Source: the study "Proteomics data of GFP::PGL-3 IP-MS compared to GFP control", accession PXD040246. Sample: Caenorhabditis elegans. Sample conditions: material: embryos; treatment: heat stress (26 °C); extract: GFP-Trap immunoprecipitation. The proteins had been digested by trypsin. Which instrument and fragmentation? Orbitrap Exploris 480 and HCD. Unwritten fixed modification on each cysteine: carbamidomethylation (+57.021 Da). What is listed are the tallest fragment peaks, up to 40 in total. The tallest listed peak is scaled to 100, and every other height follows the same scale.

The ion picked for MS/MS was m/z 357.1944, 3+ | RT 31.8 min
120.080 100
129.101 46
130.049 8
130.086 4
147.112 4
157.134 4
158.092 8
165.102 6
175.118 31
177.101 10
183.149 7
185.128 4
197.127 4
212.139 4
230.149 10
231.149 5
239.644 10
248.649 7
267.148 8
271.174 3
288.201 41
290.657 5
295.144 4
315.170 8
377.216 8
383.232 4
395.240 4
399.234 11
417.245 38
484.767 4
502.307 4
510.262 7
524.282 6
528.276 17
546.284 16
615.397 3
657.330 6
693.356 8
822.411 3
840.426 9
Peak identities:
y1 +R	175.118
y2 +L	288.201
y3 +E	417.245
y4 +E	546.284
y5 +F	693.356
y6 +F	840.426
y7++ +K	484.767
b2 +TK	230.149
b3 +F	377.216
b4 +F	524.282
y1-NH3	158.092
y2-NH3	271.174
y3-H2O	399.234
y4-H2O	528.276
y6-H2O	822.411
b2-H2O	212.139
int FF-CO	267.148
int FF	295.144
immonium F	120.080
Best match: TKFFEELR
Reliability: secure, 99%
PTMs: none
Error: +0.9 ppm
Bond coverage: 7 of 7
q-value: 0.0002
Protein: Mediator of RNA polymerase II transcription subunit 17 (mdt-17, Q9NAL4)
Residues the ladder does not order: none